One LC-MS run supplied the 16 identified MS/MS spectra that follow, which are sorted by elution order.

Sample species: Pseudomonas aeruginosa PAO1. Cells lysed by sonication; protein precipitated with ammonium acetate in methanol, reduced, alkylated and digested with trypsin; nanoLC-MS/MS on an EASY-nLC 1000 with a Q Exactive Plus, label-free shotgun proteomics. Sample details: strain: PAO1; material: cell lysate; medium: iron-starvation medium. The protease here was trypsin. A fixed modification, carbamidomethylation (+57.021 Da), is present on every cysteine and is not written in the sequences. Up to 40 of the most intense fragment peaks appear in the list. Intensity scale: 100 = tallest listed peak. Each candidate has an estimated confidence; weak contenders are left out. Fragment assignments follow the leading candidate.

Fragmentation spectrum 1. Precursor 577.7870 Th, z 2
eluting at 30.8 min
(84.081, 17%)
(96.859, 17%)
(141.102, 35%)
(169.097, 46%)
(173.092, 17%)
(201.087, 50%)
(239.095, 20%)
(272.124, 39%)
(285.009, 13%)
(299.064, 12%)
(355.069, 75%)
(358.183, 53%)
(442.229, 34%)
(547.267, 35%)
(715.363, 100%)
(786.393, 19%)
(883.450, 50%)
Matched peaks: 547.267 y5, 715.363 y7 +PA, 358.183 y7++, 786.393 y8 +A, 883.450 y9 +P, 442.229 y9++, 201.087 b2 +AE, 272.124 b3 +A, 173.092 a2, 141.102 int AP-CO, 169.097 int AP, 84.081 imm. K-NH3
Top candidate: AEAPAPAPSESK, 0.90
Monoisotopic mass: 1153.5615 Da
Cleavages seen: 5 of 11

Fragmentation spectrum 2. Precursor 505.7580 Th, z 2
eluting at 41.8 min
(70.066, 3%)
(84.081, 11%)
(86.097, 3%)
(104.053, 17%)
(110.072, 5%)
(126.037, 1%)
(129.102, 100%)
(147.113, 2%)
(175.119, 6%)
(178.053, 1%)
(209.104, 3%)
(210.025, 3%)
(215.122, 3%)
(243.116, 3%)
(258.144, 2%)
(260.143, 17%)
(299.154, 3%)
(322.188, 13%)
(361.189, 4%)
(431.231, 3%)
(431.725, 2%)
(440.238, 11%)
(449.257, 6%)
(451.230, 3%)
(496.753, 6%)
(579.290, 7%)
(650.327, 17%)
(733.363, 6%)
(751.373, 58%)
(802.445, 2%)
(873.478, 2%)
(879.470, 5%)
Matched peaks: 175.119 y1 +R, 322.188 y2 +F, 451.230 y3 +E, 579.290 y4 +Q, 650.327 y5 +A, 751.373 y6 +T, 879.470 y7 +K, 440.238 y7++, 260.143 b2 +MK, 361.189 b3 +T, 733.363 y6-H2O, 431.231 y7-H2O++, 431.725 y7-NH3++, 243.116 b2-NH3, 496.753 precursor-H2O++, 84.081 imm. K-NH3, 104.053 imm. M
Top candidate: MKTAQEFR, 0.99
Monoisotopic mass: 1009.5015 Da
Cleavages seen: 7 of 7
Protein match: Elongation factor P (efp, Q9HZZ2)

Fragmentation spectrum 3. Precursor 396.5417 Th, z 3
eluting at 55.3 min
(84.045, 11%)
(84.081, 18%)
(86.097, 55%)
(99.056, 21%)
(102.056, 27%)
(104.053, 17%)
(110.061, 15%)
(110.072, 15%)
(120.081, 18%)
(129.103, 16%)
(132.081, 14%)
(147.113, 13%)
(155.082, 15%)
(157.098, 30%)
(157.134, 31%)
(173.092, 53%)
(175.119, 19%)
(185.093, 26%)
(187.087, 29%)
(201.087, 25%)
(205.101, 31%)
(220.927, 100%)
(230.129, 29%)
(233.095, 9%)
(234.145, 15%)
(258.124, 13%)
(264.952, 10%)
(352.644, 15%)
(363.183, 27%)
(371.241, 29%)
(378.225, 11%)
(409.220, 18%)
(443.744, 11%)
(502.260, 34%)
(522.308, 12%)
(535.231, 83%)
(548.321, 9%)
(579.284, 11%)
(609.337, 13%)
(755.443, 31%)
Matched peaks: 147.113 y1 +K, 234.145 y2 +S, 755.443 y7, 378.225 y7++, 443.744 y8++ +M, 201.087 b2 +AE, 129.103 y1-H2O, 173.092 a2, 409.220 int SAHL, 84.045 imm. E-H2O, 84.081 imm. K-NH3, 86.097 imm. L/I, 102.056 imm. E, 104.053 imm. M, 110.072 imm. H
Top candidate: AETMSAHLISK, 0.99
Monoisotopic mass: 1186.6016 Da
Cleavages seen: 5 of 10
Protein match: 3-ketoacyl-CoA thiolase (fadA, Q9HZJ3)

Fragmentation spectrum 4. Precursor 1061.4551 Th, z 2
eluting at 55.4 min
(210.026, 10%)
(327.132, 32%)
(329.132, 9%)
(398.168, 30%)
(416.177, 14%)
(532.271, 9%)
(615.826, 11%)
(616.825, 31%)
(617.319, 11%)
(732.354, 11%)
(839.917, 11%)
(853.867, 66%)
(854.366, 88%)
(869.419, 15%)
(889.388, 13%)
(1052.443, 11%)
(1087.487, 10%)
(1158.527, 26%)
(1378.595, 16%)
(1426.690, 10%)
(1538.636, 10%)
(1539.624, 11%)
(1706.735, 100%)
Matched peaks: 532.271 y4, 732.354 y6 +AE, 869.419 y7 +H, 1087.487 y9 +SM, 1158.527 y10 +A, 1378.595 y12 +GY, 1538.636 y13 +C, 1706.735 y15 +PA, 853.867 y15++, 889.388 y16++ +A, 416.177 b5, 327.132 b4-H2O, 398.168 b5-H2O, 1052.443 precursor-H2O++, 854.366 y15++ iso1
Top candidate: EGSAAPACGYASMHAEQQEK, 0.90
Monoisotopic mass: 2120.8892 Da
Cleavages seen: 9 of 19
Protein match: 2-oxoglutarate dehydrogenase E1 component (sucA, Q9I3D3)

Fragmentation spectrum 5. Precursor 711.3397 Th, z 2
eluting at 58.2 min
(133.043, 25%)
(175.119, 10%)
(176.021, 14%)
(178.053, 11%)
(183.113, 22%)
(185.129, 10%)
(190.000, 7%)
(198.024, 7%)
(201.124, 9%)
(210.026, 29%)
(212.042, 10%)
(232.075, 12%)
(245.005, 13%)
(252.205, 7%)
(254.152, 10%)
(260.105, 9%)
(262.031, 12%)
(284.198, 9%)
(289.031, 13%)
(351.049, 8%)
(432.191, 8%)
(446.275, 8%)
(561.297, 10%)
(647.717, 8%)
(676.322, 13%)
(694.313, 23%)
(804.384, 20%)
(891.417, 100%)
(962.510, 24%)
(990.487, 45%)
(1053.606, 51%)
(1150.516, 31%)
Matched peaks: 175.119 y1 +R, 446.275 y4 +TVA, 561.297 y5 +D, 676.322 y6 +D, 804.384 y7 +Q, 891.417 y8 +S, 990.487 y9 +V, 1150.516 y10 +C, 201.124 b2 +LS, 432.191 b4 +AC, 183.113 b2-H2O, 254.152 b3-H2O, 232.075 int AC, 260.105 int CV, 133.043 imm. C(cam)
Top candidate: LSACVSQDDTVAR, 0.99
Monoisotopic mass: 1420.6616 Da
Cleavages seen: 9 of 12
Protein match: cyclic-guanylate-specific phosphodiesterase (morA, Q9HVI8)

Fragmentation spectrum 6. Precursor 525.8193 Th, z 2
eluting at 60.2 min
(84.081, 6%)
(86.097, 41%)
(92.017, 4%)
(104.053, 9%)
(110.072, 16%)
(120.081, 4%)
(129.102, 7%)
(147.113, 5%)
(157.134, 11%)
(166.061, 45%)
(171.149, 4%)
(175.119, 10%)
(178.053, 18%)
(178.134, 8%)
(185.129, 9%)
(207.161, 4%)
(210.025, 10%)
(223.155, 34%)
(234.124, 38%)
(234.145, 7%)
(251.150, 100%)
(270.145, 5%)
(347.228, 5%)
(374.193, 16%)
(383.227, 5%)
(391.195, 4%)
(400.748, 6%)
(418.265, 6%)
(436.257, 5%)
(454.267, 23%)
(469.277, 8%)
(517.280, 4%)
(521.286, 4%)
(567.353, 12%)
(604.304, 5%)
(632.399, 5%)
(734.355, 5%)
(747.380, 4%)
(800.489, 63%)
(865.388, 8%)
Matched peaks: 147.113 y1 +K, 234.145 y2 +S, 347.228 y3 +I, 418.265 y4 +A, 632.399 y6 +TL, 800.489 y8 +PA, 400.748 y8++, 469.277 y9++ +H, 251.150 b2 +LH, 129.102 y1-H2O, 223.155 a2, 157.134 int LA-CO, 185.129 int LA, 270.145 int PAT, 383.227 int PATL, 454.267 int PATLA, 567.353 int PATLAI, 84.081 imm. K-NH3, 86.097 imm. L/I, 110.072 imm. H
Top candidate: LHPATLAISK, 0.99
Monoisotopic mass: 1049.6233 Da
Cleavages seen: 7 of 9
Protein match: Glucose-1-phosphate thymidylyltransferase (rmlA, Q9HU22)

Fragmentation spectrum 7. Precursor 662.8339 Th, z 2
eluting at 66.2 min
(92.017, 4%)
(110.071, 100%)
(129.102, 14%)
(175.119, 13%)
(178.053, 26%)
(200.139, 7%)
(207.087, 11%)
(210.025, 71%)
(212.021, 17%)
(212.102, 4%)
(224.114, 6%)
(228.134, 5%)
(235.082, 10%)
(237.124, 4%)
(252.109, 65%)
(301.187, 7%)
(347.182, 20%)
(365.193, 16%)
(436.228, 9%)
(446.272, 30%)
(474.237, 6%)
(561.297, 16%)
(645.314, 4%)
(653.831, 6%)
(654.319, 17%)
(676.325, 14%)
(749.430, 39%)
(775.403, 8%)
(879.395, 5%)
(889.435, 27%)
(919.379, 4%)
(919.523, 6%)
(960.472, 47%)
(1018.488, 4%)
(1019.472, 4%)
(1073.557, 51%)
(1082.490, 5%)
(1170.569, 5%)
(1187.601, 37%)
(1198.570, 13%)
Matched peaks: 175.119 y1 +R, 446.272 y4 +ASL, 561.297 y5 +D, 676.325 y6 +D, 889.435 y8 +NV, 960.472 y9 +A, 1073.557 y10 +L, 1187.601 y11 +N, 252.109 b2 +HN, 365.193 b3 +L, 436.228 b4 +A, 879.395 b8, 1170.569 y11-NH3, 235.082 b2-NH3, 347.182 b3-H2O, 224.114 a2, 653.831 precursor-H2O++, 654.319 precursor-NH3++, 200.139 int NL-CO, 228.134 int NL, 110.071 imm. H
Top candidate: HNLANVDDASLR, 0.99
Monoisotopic mass: 1323.6531 Da
Cleavages seen: 8 of 11
Protein match: PvdJ (pvdJ, Q9I181)

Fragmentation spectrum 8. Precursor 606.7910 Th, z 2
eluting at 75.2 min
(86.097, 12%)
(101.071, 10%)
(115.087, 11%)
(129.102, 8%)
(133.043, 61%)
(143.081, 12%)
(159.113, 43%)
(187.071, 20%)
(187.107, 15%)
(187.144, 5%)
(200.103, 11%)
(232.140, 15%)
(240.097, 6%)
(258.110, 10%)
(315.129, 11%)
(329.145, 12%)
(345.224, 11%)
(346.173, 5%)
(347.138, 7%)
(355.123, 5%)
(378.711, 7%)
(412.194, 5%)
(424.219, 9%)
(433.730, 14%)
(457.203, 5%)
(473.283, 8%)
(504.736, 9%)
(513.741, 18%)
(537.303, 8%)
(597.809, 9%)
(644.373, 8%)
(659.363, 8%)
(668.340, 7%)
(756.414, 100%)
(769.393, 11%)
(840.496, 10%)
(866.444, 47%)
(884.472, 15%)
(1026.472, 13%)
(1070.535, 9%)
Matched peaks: 424.219 y3 +NYK, 537.303 y4 +L, 668.340 y5 +M, 769.393 y6 +T, 866.444 y7 +P, 1026.472 y8 +C, 513.741 y8++, 187.107 b2 +SV, 347.138 b3 +C, 129.102 y1-H2O, 504.736 y8-H2O++, 159.113 a2, 86.097 imm. L/I, 133.043 imm. C(cam)
Top candidate: SVCPTMLNYK, 0.99
Monoisotopic mass: 1211.5679 Da
Cleavages seen: 6 of 9
Protein match: Phosphoserine aminotransferase (serC, Q9HZ66)
Another precursor seems to contribute: AAGEQPWQIGR/2 at m/z 606.81, with 143.081 b2, 200.103 b3, 232.140 y2, 329.145 b4, 345.224 y3, 457.203 b5, 473.283 y4, 659.363 y5, 756.414 y6, 884.472 y7, 1070.535 y9

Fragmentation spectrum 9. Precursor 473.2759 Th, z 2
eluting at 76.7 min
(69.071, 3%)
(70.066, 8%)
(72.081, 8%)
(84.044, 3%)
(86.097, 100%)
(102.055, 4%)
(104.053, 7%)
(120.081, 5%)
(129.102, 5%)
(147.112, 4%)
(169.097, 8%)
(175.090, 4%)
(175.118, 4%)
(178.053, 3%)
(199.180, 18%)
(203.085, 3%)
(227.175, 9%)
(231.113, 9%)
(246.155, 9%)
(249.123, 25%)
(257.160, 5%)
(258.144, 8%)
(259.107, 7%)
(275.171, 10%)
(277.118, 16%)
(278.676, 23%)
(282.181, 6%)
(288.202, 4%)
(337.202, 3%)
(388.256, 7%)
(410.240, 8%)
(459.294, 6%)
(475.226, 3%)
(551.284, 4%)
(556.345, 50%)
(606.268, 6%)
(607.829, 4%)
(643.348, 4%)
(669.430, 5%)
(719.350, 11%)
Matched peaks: 147.112 y1 +K, 275.171 y2 +Q, 388.256 y3 +I, 459.294 y4 +A, 556.345 y5 +P, 278.676 y5++, 669.430 y6 +I, 277.118 b2 +EF, 129.102 y1-H2O, 257.160 y2-H2O, 258.144 y2-NH3, 259.107 b2-H2O, 102.055 a1, 249.123 a2, 169.097 int PA, 282.181 int IPA, 410.240 int PAIQ, 70.066 imm. P, 84.044 imm. E-H2O, 86.097 imm. L/I, 120.081 imm. F
Top candidate: EFIPAIQK, 0.99
Monoisotopic mass: 944.5331 Da
Cleavages seen: 6 of 7
Protein match: Elongation factor G 2 (fusB, Q9I244)

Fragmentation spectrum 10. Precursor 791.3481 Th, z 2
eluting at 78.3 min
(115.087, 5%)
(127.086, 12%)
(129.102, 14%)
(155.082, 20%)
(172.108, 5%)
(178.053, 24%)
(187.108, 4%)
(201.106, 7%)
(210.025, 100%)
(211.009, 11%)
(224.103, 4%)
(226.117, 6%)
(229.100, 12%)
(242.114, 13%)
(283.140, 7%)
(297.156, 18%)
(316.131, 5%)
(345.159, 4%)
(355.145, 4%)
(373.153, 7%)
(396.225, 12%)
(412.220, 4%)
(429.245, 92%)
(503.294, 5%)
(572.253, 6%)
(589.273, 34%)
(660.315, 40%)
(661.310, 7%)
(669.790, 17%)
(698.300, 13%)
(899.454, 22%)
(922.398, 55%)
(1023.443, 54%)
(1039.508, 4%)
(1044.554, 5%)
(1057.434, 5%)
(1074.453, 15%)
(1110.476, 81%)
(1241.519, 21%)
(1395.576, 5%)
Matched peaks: 429.245 y4, 589.273 y5 +C, 1023.443 y9, 1110.476 y10 +S, 1241.519 y11 +M, 669.790 y12++ +P, 1395.576 y13 +G, 698.300 y13++, 187.108 b2 +VS, 660.315 b7, 922.398 b9 +MM, 129.102 y1-H2O, 412.220 y4-NH3, 572.253 y5-NH3, 226.117 b3-H2O, 127.086 int GP-CO, 155.082 int GP, 201.106 int PM-CO, 224.103 int SGP-H2O, 229.100 int PM, 242.114 int SGP, 283.140 int PGQ, 316.131 int PMS, 373.153 int SGPM
Top candidate: VSGPMSTMMACPGQK, 0.99
Monoisotopic mass: 1580.6819 Da
Cleavages seen: 9 of 14
Protein match: Ecotin (eco, Q9I088)

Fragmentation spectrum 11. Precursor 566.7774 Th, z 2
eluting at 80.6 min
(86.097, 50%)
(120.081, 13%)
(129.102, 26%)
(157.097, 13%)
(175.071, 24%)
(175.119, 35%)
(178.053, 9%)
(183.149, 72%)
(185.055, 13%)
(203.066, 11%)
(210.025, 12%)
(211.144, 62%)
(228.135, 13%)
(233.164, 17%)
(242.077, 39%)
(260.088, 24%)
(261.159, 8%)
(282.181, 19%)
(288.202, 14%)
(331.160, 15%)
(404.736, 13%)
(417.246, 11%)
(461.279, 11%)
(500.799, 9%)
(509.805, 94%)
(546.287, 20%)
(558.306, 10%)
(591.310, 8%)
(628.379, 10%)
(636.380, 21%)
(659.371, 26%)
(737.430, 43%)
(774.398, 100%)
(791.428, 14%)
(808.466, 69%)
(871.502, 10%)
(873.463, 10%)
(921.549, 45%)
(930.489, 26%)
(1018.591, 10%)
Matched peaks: 175.119 y1 +R, 288.202 y2 +I, 417.246 y3 +E, 546.287 y4 +E, 659.371 y5 +L, 774.398 y6 +D, 873.463 y7 +V, 930.489 y8 +G, 203.066 b2 +DS, 260.088 b3 +G, 185.055 b2-H2O, 242.077 b3-H2O, 175.071 a2, 86.097 imm. L/I
Top candidate: DSGVDLEEIR, 0.99
Monoisotopic mass: 1131.5408 Da
Cleavages seen: 8 of 9
Protein match: Chaperone protein HscA homolog (hscA, Q51382)
Another precursor seems to contribute: LPLATSFVKR/2 at m/z 566.35, with 211.144 b2, 636.380 y5, 737.430 y6, 808.466 y7, 921.549 y8

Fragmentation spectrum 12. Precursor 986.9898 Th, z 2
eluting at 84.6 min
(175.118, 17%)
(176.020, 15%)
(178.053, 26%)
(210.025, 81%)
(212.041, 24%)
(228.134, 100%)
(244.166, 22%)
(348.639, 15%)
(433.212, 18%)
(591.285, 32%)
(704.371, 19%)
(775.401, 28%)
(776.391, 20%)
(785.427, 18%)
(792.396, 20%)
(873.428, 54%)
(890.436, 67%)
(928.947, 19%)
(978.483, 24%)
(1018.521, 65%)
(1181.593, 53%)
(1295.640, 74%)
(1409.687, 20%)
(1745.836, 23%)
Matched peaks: 175.118 y1 +R, 433.212 y4 +SGN, 591.285 y6 +SA, 704.371 y7 +L, 775.401 y8 +A, 890.436 y9 +D, 1018.521 y10 +K, 1181.593 y11 +Y, 1295.640 y12 +N, 1745.836 y16, 873.428 y16++, 228.134 b2 +VQ, 792.396 b7, 928.947 y17-NH3++, 978.483 precursor-NH3++
Top candidate: VQYSSLNYKDALSASGNR, 0.99
Monoisotopic mass: 1971.9650 Da
Cleavages seen: 10 of 17
Protein match: Probable oxidoreductase (PA1833, Q9I2R2)

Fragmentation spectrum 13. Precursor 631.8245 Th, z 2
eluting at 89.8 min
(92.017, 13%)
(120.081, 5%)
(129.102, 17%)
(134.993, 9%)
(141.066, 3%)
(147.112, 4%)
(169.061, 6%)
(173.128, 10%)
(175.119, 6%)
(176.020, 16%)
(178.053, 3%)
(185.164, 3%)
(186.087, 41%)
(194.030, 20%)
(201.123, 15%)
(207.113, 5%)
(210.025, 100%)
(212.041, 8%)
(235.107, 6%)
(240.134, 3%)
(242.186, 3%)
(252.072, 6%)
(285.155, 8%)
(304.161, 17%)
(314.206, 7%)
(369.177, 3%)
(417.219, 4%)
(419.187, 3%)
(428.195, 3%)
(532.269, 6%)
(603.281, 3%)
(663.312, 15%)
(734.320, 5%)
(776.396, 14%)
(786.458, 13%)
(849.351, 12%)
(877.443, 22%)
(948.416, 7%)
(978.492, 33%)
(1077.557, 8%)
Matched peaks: 175.119 y1 +R, 304.161 y2 +E, 419.187 y3 +D, 532.269 y4 +L, 663.312 y5 +M, 776.396 y6 +L, 877.443 y7 +T, 978.492 y8 +T, 1077.557 y9 +V, 186.087 b2 +AN, 285.155 b3 +V, 169.061 b2-NH3, 369.177 b4-NH3
Top candidate: ANVTTLMLDER, 0.99
Monoisotopic mass: 1261.6336 Da
Cleavages seen: 9 of 10
Protein match: endopeptidase La (PA4576, Q9HVK8)
Another precursor seems to contribute: SLLVDMADGGQR/2 at m/z 631.31, with 201.123 b2, 314.206 b3, 417.219 y4, 603.281 y6, 734.320 y7, 849.351 y8, 948.416 y9

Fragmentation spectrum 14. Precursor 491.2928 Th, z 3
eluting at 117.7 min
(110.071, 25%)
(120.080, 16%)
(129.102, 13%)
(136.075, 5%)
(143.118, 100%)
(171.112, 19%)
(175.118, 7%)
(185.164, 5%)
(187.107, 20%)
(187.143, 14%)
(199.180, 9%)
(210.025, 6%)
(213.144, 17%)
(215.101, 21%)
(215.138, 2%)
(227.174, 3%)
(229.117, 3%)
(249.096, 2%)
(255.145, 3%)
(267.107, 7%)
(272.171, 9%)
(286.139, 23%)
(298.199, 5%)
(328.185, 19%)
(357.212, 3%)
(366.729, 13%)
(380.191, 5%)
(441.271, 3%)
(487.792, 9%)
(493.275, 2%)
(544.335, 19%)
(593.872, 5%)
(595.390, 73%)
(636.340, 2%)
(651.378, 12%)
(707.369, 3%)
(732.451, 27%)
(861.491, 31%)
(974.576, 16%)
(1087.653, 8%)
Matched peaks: 175.118 y1 +R, 272.171 y2 +P, 595.390 y5 +PLL, 298.199 y5++, 732.451 y6 +H, 366.729 y6++, 861.491 y7 +E, 974.576 y8 +I, 487.792 y8++, 1087.653 y9 +L, 544.335 y9++, 593.872 y10++ +V, 651.378 y11++ +D, 171.112 b2 +GI, 286.139 b3 +D, 255.145 y2-NH3, 143.118 a2, 187.107 int DV-CO, 199.180 int LI-CO, 215.101 int DV, 227.174 int LI, 229.117 int ID, 249.096 int EH-H2O, 267.107 int EH, 328.185 int IDV, 380.191 int IEH, 441.271 int IDVL, 493.275 int LIEH, 110.071 imm. H
Top candidate: GIDVLIEHPLLPR, 0.99
Monoisotopic mass: 1470.8558 Da
Cleavages seen: 9 of 12
Protein match: Pyochelin biosynthetic protein PchG (pchG, Q9HWG5)

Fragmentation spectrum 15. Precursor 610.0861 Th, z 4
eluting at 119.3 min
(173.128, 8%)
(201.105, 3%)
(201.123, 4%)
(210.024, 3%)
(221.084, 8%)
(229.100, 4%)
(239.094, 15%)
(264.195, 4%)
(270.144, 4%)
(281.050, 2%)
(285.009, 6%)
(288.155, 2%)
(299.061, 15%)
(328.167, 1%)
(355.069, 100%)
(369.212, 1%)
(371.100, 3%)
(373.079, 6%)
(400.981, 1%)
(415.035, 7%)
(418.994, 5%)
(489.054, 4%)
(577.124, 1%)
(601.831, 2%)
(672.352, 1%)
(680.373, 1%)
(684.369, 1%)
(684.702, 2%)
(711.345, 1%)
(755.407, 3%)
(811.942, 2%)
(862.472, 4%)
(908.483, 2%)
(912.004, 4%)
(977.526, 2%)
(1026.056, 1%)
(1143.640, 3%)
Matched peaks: 672.352 y6, 1143.640 y10, 755.407 y14++, 811.942 y15++ +L, 862.472 y16++ +T, 912.004 y17++ +V, 977.526 y18++ +M, 1026.056 y19++ +P, 684.369 y19+++, 201.123 b2 +SL, 288.155 b3 +S, 328.167 y6-NH3++, 270.144 b3-H2O, 369.212 b4-H2O, 173.128 a2, 684.702 y19+++ iso1
Top candidate: SLSVPMVTLGTAHPVKFPEAVEK, 0.90
Monoisotopic mass: 2436.3087 Da
Cleavages seen: 10 of 22
Protein match: Threonine synthase (thrC, P29363)

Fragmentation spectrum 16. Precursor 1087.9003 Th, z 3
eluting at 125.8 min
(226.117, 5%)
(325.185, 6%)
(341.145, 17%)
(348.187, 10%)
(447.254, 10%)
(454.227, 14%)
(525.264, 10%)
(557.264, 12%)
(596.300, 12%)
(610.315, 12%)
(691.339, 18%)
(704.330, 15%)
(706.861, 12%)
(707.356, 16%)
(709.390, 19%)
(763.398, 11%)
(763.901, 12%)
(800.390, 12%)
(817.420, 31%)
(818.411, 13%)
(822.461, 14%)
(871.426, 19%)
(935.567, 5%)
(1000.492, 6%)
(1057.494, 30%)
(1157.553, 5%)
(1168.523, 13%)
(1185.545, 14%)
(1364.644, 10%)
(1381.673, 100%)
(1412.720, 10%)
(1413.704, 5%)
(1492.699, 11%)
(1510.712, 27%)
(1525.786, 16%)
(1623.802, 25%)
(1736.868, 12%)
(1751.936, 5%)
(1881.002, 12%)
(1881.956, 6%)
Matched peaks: 348.187 y3 +NSK, 447.254 y4 +V, 610.315 y5 +Y, 871.426 y8 +GGF, 1057.494 y10 +GE, 1185.545 y11 +Q, 1381.673 y13 +PV, 691.339 y13++, 1510.712 y14 +E, 1623.802 y15 +I, 1736.868 y16 +I, 817.420 b7, 1157.553 b10 +PQD, 1412.720 b13 +IAA, 706.861 b13++, 1525.786 b14 +I, 763.398 b14++, 1751.936 b16 +II, 1881.002 b17 +E, 1168.523 y11-NH3, 1364.644 y13-NH3, 1492.699 y14-H2O, 800.390 b7-NH3, 226.117 int QP, 325.185 int PVQ, 341.145 int PQD, 454.227 int PQDI, 525.264 int PQDIA, 596.300 int PQDIAA, 707.356 b13++ iso1, 763.901 b14++ iso1
Top candidate: IFKNDAQPQDIAAIIIEPVQGEGGFYVNSK, 0.90
Monoisotopic mass: 3260.6717 Da
Cleavages seen: 13 of 29
Protein match: 5-aminovalerate aminotransferase DavT (davT, Q9I6M4)